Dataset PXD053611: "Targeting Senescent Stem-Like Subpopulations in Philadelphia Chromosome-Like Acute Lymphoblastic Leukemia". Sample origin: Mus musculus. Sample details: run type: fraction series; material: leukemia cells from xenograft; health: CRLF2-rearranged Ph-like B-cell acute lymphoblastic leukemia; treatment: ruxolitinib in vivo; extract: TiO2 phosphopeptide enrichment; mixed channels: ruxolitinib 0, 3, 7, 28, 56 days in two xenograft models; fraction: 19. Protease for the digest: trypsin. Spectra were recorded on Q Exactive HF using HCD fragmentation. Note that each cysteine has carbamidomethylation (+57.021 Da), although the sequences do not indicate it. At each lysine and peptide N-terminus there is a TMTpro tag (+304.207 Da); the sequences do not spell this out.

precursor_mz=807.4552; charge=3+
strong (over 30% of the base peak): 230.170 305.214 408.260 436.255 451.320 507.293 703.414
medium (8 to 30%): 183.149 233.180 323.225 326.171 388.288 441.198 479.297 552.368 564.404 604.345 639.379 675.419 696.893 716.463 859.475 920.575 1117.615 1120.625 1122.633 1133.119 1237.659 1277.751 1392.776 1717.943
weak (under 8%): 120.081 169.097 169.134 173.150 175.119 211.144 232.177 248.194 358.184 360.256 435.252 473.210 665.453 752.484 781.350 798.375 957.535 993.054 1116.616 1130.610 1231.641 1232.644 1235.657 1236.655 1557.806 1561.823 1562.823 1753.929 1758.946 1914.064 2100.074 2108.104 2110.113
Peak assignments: 451.320 [y1], 552.368 [y2], 665.453 [y3], 752.484 [y4], 920.575 [y6], 1277.751 [y9], 639.379 [y9^2], 1392.776 [y10], 696.893 [y10^2], 1717.943 [y13], 859.475 [y13^2], 1914.064 [y15], 957.535 [y15^2], 993.054 [y16^2], 436.255 [b1], 507.293 [b2], 604.345 [b3], 703.414 [b4], 408.260 [a1], 479.297 [a2], 675.419 [a4], 169.097 [AP internal], 183.149 [PL-CO internal], 211.144 [PL internal], 326.171 [PLD internal], 358.184 [SNR internal], 441.198 [PLDD internal], 473.210 [DSNR internal], 305.214 [cleaved tag]
Plausible peptides:
1. MAPVPLDDSNRPASLTK	0.99
Formula: C93[13C]14H180N24[15N]4O32S
Theoretical neutral mass: 2419.3390 Da
Intensity explained: 68%
Cleavages seen: 11 of 16
Taxon: Mus musculus
Observed mass: 2419.344 Da